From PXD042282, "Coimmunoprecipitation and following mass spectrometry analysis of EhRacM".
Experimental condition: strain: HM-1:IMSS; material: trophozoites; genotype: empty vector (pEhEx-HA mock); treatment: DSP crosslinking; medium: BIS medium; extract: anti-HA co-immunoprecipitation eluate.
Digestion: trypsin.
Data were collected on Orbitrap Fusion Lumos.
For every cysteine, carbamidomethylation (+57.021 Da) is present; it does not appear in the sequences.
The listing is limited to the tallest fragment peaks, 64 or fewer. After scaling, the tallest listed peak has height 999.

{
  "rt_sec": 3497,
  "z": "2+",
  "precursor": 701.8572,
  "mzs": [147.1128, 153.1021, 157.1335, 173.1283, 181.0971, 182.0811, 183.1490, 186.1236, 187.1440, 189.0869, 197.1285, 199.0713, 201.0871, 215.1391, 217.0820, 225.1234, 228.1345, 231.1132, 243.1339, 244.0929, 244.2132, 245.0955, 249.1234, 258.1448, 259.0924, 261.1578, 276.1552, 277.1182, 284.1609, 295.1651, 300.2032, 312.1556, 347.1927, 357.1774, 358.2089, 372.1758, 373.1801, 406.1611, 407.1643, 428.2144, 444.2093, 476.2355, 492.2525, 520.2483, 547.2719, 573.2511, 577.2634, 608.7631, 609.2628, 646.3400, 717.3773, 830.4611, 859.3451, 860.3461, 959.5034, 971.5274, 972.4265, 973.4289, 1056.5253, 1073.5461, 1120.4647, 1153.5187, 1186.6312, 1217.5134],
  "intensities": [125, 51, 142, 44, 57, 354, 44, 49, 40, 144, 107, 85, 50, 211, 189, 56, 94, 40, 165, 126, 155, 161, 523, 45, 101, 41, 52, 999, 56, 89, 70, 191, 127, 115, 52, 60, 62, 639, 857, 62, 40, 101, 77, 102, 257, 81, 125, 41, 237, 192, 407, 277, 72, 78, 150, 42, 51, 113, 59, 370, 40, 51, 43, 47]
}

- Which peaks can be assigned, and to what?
  y1 +K = 147.11, y2 +E = 276.16, y3 +A = 347.19, y4 +E = 476.24, y5 +A = 547.27, y6 +V = 646.34, y7 +A = 717.38, y8 +L = 830.46, y9 +E = 959.50, y10 +N = 1073.55, y11 +I = 1186.63, b2 +DT = 217.08, b4 +IN = 444.21, b5 +E = 573.25, b10 = 1056.53, y2-H2O = 258.14, b2-H2O = 199.07, b3-H2O = 312.16, a2 = 189.09, int. INE = 357.18, int. NELA = 428.21

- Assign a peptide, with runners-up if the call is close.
  #1 DTINELAVAEAEK (99%)